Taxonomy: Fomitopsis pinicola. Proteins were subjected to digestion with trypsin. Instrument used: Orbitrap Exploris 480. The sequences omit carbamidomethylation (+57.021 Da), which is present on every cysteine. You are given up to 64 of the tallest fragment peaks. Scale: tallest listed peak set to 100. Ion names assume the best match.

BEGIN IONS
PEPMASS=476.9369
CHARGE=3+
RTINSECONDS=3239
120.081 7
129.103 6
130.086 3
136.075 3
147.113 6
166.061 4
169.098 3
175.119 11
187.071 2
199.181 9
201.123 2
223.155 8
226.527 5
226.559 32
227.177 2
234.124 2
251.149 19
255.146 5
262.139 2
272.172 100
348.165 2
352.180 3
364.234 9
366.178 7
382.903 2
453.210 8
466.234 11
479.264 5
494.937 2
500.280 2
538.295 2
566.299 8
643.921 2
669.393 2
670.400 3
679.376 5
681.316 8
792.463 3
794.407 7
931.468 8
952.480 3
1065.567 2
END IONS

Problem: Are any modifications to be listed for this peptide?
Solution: None.

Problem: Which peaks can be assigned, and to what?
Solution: 175.119 (y1+) | 199.181 (a2+) | 201.123 (int LS) | 223.155 (int LH-CO) | 227.177 (b2+) | 251.149 (int LH) | 255.146 (y2-NH3+) | 272.172 (y2+) | 364.234 (b3+) | 366.178 (int DLH) | 453.210 (int HLSD) | 479.264 (int DLHI) | 500.280 (y4+) | 679.376 (b6+) | 792.463 (b7+) | 952.480 (y8+) | 1065.567 (y9+)

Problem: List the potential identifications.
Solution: ILHLSDLHIDPR
Match confidence: secure, 99%

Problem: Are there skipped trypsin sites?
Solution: The peptide contains none.

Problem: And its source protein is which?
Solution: Sphingomyelin phosphodiesterase (DAEQUDRAFT_507514, A0A165T9M7, Daedalea quercina), residues 232 to 243; it is shared, with other genes numbering 2.